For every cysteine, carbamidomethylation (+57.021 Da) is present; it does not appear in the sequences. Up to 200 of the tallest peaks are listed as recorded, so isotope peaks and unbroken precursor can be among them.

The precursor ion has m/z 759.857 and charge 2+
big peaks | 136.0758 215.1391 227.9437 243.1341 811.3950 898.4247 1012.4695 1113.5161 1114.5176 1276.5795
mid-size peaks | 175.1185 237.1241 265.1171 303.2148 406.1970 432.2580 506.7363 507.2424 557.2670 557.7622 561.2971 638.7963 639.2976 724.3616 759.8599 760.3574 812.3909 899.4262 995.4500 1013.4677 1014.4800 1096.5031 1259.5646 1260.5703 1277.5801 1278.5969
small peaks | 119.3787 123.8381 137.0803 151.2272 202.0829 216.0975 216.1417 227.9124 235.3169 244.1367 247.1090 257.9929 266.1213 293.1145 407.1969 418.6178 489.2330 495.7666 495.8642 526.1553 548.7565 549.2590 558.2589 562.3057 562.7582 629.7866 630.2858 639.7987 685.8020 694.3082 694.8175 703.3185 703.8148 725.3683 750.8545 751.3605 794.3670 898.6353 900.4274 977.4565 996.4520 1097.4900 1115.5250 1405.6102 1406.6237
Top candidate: LEYTNSSYEEKR (confidence 99%)
Formula: C65H99N17O25
Theoretical neutral mass: 1517.6998 Da
Explained intensity: 88%
Cleavages seen: 11 of 11
From protein: Glutathione S-transferase (LOC101705794, A0AAX6PK27)
Taxon: Heterocephalus glaber
Fragment ions:
| m/z | ion |
|---|---|
| 136.0758 | immonium Y |
| 137.0803 | immonium Y M+1 |
| 175.1185 | y1 |
| 202.0829 | int. NS |
| 215.1391 | a2 |
| 216.0975 | int. TN |
| 216.1417 | a2 M+1 |
| 237.1241 | int. YT-CO |
| 243.1341 | b2 |
| 244.1367 | b2 M+1 |
| 247.1090 | int. YT-H2O |
| 265.1171 | int. YT |
| 266.1213 | int. YT M+1 |
| 293.1145 | int. EY |
| 303.2148 | y2 |
| 406.1970 | b3 |
| 407.1969 | b3 M+1 |
| 432.2580 | y3 |
| 489.2330 | b4-H2O |
| 506.7363 | y8(2+) |
| 507.2424 | y8(2+) M+1 |
| 557.2670 | y9(2+) |
| 561.2971 | y4 |
| 562.3057 | y4 M+1 |
| 629.7866 | y10-H2O(2+) |
| 630.2858 | y10-NH3(2+) |
| 638.7963 | y10(2+) |
| 639.2976 | y10(2+) M+1 |
| 639.7987 | y10(2+) M+2 |
| 694.3082 | y11-H2O(2+) |
| 703.3185 | y11(2+) |
| 703.8148 | y11(2+) M+1 |
| 724.3616 | y5 |
| 725.3683 | y5 M+1 |
| 750.8545 | parent-H2O(2+) |
| 751.3605 | parent-H2O(2+) M+1 |
| 759.8599 | parent(2+) |
| 760.3574 | parent(2+) M+1 |
| 794.3670 | y6-NH3 |
| 811.3950 | y6 |
| 812.3909 | y6 M+1 |
| 898.4247 | y7 |
| 899.4262 | y7 M+1 |
| 900.4274 | y7 M+2 |
| 995.4500 | y8-NH3 |
| 996.4520 | y8-NH3 M+1 |
| 1012.4695 | y8 |
| 1013.4677 | y8 M+1 |
| 1014.4800 | y8 M+2 |
| 1096.5031 | y9-NH3 |
| 1113.5161 | y9 |
| 1114.5176 | y9 M+1 |
| 1115.5250 | y9 M+2 |
| 1259.5646 | y10-NH3 |
| 1260.5703 | y10-NH3 M+1 |
| 1276.5795 | y10 |
| 1277.5801 | y10 M+1 |
| 1405.6102 | y11 |
| 1406.6237 | y11 M+1 |

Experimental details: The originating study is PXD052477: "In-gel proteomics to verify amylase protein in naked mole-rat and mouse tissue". The study covers Mus musculus and Heterocephalus glaber. The sample: extract: in-gel tryptic digest. The protein sample was treated with trypsin for digestion. Acquisition details: instrument Orbitrap Exploris 480, fragmentation HCD.